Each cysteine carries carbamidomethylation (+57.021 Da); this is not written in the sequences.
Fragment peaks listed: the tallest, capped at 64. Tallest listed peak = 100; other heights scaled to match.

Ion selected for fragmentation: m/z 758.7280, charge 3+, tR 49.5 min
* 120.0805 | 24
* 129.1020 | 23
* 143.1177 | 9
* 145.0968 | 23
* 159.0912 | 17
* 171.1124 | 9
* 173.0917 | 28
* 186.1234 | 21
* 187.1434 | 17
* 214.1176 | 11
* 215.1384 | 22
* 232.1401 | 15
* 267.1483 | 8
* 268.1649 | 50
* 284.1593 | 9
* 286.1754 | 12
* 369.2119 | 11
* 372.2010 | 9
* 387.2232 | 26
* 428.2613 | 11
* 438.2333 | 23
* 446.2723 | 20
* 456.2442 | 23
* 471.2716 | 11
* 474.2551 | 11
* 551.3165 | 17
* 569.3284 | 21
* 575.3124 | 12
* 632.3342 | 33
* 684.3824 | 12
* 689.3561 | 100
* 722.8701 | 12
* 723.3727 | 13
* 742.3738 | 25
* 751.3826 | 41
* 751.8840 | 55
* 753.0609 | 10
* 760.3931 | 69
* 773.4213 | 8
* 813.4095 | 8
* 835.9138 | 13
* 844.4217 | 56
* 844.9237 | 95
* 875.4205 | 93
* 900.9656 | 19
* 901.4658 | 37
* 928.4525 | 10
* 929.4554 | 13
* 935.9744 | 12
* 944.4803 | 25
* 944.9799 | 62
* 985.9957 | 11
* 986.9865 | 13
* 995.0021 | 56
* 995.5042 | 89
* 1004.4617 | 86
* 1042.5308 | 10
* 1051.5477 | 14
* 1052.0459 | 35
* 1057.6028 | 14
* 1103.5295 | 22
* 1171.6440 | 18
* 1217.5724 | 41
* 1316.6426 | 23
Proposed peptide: ATITSLWGKVNVEDAGGETLGR (confidence 99%)
Precursor error: -1.3 ppm
Explained intensity: 86%
Cleavages seen: 18 of 21
Neutral mass: 2273.162 Da
Residues whose order the peaks leave open: A1-T2, T19-L20, G21-R22
Interpreted peaks: internal LG-CO 143.1177; a2 145.0968; Imm-W 159.0912; internal LG 171.1124; b2 173.0917; internal GK 186.1234; internal TI-CO 187.1434; internal VN 214.1176; internal TI 215.1384; y2 232.1401; b3-H2O 268.1649; b3 286.1754; b4-H2O 369.2119; internal WGK 372.2010; b4 387.2232; y4-H2O 428.2613; y4 446.2723; b5-H2O 456.2442; internal WGKV 471.2716; b5 474.2551; b6-H2O 569.3284; y5 575.3124; y6 632.3342; y7 689.3561; y14^2+ 722.8701; y14^2+ isotope 723.3727; y15^2+ 751.3826; y15^2+ isotope 751.8840; y8 760.3931; b7 773.4213; b16-NH3^2+ 813.4095; y16-NH3^2+ 835.9138; y16^2+ 844.4217; y16^2+ isotope 844.9237; y9 875.4205; y17^2+ 900.9656; y17^2+ isotope 901.4658; y18-NH3^2+ 935.9744; y18^2+ 944.4803; y19-H2O^2+ 985.9957; y19^2+ 995.0021; y19^2+ isotope 995.5042; y10 1004.4617; y20-H2O^2+ 1042.5308; y20^2+ 1051.5477; y20^2+ isotope 1052.0459; b10 1057.6028; y11 1103.5295; b11 1171.6440; y12 1217.5724; y13 1316.6426

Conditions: Origin (species): Homo sapiens. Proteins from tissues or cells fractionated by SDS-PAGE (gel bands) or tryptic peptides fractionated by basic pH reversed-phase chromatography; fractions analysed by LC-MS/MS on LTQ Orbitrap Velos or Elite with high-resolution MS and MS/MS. The sample: clinical group: histologically normal; time: fetal; material: placenta; extract: SDS-PAGE gel protein fractionation; method: gel fractionation, LTQ Orbitrap Velos; fraction: 26. Protein digestion was performed with trypsin. These are HCD spectra.